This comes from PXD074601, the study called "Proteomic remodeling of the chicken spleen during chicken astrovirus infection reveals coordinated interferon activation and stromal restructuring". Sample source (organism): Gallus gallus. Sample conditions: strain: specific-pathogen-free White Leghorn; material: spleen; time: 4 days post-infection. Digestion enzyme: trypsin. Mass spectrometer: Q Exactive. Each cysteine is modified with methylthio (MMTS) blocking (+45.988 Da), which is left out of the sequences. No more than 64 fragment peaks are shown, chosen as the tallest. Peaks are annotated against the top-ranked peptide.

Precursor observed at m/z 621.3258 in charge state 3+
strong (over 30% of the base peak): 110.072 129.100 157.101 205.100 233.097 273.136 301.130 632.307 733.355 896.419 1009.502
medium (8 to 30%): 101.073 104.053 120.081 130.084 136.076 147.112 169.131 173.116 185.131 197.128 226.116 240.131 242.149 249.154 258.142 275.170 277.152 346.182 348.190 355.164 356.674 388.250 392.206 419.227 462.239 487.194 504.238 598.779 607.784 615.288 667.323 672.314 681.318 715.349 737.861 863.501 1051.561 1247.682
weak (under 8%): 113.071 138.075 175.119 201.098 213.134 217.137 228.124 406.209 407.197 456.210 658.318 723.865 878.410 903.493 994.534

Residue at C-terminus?
Lysine, K.

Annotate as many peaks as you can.
147.112 y1; 275.170 y2; 863.501 y8; 994.534 y9; 1051.561 y10; 1247.682 y12; 301.130 b2; 487.194 b4; 615.288 b5; 356.674 b6^2; 406.209 b7^2; 607.784 b12^2; 681.318 b13^2; 737.861 b14^2; 130.084 y1-17; 258.142 y2-17; 598.779 b12-18^2; 672.314 b13-18^2; 273.136 a2; 419.227 int. GTFI; 104.053 immonium M; 110.072 immonium H; 120.081 immonium F; 136.076 immonium Y

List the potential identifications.
1. HYGEKPVGMGGTFIIQK, probability 99%
Probable co-eluting peptide: TMLYTPQEMK [z=2] - 233.097 b2; 346.182 b3; 407.197 y3; 632.307 y5; 733.355 y6; 896.419 y7; 1009.502 y8